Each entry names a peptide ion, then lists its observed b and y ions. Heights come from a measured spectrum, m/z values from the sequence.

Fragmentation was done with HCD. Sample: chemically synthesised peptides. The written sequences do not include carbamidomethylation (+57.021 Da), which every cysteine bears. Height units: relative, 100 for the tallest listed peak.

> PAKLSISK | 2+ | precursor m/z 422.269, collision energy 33
Mz:147.113; y:100; label:y1
Mz:169.097; y:42; label:b2
Mz:234.145; y:77; label:y2
Mz:297.192; y:23; label:b3
Mz:338.224; y:8; label:y6^2
Mz:347.229; y:16; label:y3
Mz:373.742; y:8; label:y7^2
Mz:410.276; y:20; label:b4
Mz:434.261; y:48; label:y4
Mz:497.308; y:15; label:b5
Mz:547.345; y:63; label:y5
Mz:675.440; y:73; label:y6
Mz:697.424; y:5; label:b7
Mz:746.477; y:76; label:y7

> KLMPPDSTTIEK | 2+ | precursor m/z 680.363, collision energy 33
Mz:147.113; y:9; label:y1
Mz:242.186; y:8; label:b2
Mz:276.155; y:6; label:y2
Mz:373.227; y:19; label:b3
Mz:389.239; y:3; label:y3
Mz:445.727; y:4; label:y8^2
Mz:490.287; y:4; label:y4
Mz:494.253; y:25; label:y9^2
Mz:678.367; y:8; label:y6
Mz:793.394; y:4; label:y7
Mz:890.447; y:29; label:y8
Mz:971.487; y:5; label:b9
Mz:987.499; y:100; label:y9
Mz:1084.571; y:2; label:b10
Mz:1118.540; y:20; label:y10
Mz:1231.624; y:5; label:y11

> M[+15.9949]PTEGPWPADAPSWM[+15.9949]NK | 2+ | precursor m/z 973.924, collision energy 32
Mz:147.113; y:4; label:y1
Mz:245.095; y:39; label:b2
Mz:261.156; y:16; label:y2
Mz:346.143; y:9; label:b3
Mz:408.191; y:21; label:y3
Mz:475.186; y:14; label:b4
Mz:532.207; y:13; label:b5
Mz:566.758; y:9; label:y10^2
Mz:594.270; y:14; label:y4
Mz:629.260; y:2; label:b6
Mz:659.798; y:1; label:y11^2
Mz:681.302; y:6; label:y5
Mz:708.324; y:4; label:y12^2
Mz:736.835; y:1; label:y13^2
Mz:778.355; y:68; label:y6
Mz:815.339; y:8; label:b7
Mz:849.392; y:48; label:y7
Mz:900.406; y:15; label:y16^2
Mz:964.419; y:13; label:y8
Mz:1035.456; y:13; label:y9
Mz:1098.456; y:5; label:b10
Mz:1132.509; y:100; label:y10
Mz:1318.589; y:8; label:y11
Mz:1415.641; y:17; label:y12
Mz:1472.663; y:21; label:y13
Mz:1601.705; y:5; label:y14
Mz:1702.753; y:2; label:y15

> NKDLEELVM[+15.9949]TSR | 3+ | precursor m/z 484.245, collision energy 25
Mz:175.119; y:3; label:y1
Mz:243.145; y:3; label:b2
Mz:255.621; y:8; label:y4^2
Mz:262.151; y:6; label:y2
Mz:300.653; y:3; label:b5^2
Mz:305.155; y:26; label:y5^2
Mz:358.172; y:2; label:b3
Mz:361.697; y:9; label:y6^2
Mz:363.199; y:29; label:y3
Mz:365.174; y:10; label:b6^2
Mz:421.716; y:9; label:b7^2
Mz:471.256; y:8; label:b4
Mz:510.234; y:100; label:y4
Mz:544.768; y:1; label:b9^2
Mz:600.299; y:13; label:b5
Mz:609.302; y:51; label:y5
Mz:668.842; y:1; label:y11^2
Mz:722.387; y:10; label:y6
Mz:729.341; y:54; label:b6
Mz:842.425; y:41; label:b7
Mz:851.429; y:4; label:y7
Mz:941.494; y:5; label:b8

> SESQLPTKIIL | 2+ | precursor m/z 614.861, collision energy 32
Mz:132.102; y:36; label:y1
Mz:217.082; y:58; label:b2
Mz:245.186; y:35; label:y2
Mz:304.114; y:9; label:b3
Mz:432.173; y:20; label:b4
Mz:436.230; y:6; label:b8^2
Mz:486.365; y:8; label:y4
Mz:545.257; y:42; label:b5
Mz:549.314; y:4; label:b10^2
Mz:684.465; y:77; label:y6
Mz:743.357; y:10; label:b7
Mz:797.549; y:17; label:y7
Mz:871.452; y:25; label:b8
Mz:984.536; y:100; label:b9
Mz:1012.640; y:13; label:y9
Mz:1097.620; y:19; label:b10

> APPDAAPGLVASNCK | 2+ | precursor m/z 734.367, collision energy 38
Mz:147.113; y:9; label:y1
Mz:169.097; y:45; label:b2
Mz:266.150; y:2; label:b3
Mz:307.143; y:31; label:y2
Mz:381.177; y:32; label:b4
Mz:421.186; y:20; label:y3
Mz:452.214; y:47; label:b5
Mz:473.245; y:3; label:y9^2
Mz:508.218; y:41; label:y4
Mz:523.251; y:15; label:b6
Mz:579.255; y:53; label:y5
Mz:650.322; y:3; label:y13^2
Mz:678.324; y:24; label:y6
Mz:698.848; y:17; label:y14^2
Mz:791.408; y:8; label:y7
Mz:848.429; y:10; label:y8
Mz:889.478; y:4; label:b10
Mz:945.482; y:100; label:y9
Mz:1016.519; y:16; label:y10
Mz:1087.556; y:8; label:y11
Mz:1202.583; y:5; label:y12
Mz:1299.636; y:23; label:y13

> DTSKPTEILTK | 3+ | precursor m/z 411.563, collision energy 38
Mz:147.113; y:62; label:y1
Mz:217.082; y:17; label:b2
Mz:237.668; y:1; label:y4^2
Mz:248.160; y:100; label:y2
Mz:361.245; y:68; label:y3
Mz:401.239; y:14; label:y7^2
Mz:465.287; y:1; label:y8^2
Mz:474.329; y:29; label:y4
Mz:603.371; y:14; label:y5
Mz:704.419; y:20; label:y6
Mz:759.352; y:2; label:b7
Mz:801.472; y:61; label:y7